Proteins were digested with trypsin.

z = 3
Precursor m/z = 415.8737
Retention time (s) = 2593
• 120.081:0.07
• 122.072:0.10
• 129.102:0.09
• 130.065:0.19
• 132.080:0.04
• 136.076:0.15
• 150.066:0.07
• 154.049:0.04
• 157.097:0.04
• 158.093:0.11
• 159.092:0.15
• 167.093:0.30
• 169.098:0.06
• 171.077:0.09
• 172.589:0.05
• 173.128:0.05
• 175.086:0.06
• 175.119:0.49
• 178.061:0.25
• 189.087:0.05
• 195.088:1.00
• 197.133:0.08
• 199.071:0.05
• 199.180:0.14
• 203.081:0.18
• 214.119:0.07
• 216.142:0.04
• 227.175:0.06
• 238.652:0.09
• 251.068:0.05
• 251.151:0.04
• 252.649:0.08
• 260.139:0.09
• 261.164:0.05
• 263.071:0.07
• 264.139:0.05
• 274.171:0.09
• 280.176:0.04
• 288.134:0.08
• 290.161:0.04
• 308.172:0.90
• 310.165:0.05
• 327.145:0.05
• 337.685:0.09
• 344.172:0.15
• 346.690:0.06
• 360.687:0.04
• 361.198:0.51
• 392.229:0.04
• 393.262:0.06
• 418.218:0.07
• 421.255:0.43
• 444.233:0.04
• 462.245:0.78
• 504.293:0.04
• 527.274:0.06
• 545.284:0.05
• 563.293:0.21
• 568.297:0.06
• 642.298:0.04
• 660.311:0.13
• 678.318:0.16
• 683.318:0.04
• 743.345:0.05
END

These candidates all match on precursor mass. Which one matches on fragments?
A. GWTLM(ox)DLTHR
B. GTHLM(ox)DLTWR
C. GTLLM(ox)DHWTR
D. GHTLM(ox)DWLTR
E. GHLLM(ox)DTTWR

GHLLM(ox)DTTWR, labeled E. Matched b and y ion counts: 1 for A, 3 for B, 2 for C, 2 for D and 9 for E.

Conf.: high, 99%
Peak assignments:
y1-NH3	158.093
immonium W	159.092
a2	167.093
y2-NH3++	172.589
y1	175.119
b2	195.088
LL-CO internal	199.180
LL internal	227.175
HL internal	251.151
TW-CO internal	260.139
M(ox)D internal	263.071
a3	280.176
TW internal	288.134
b3-H2O	290.161
b3	308.172
y2-NH3	344.172
y2	361.198
a4	393.262
b4	421.255
y3-H2O	444.233
y3	462.245
b5-CH4SO	504.293
y4-H2O	545.284
y4	563.293
y5-H2O	660.311
y5	678.318
b6	683.318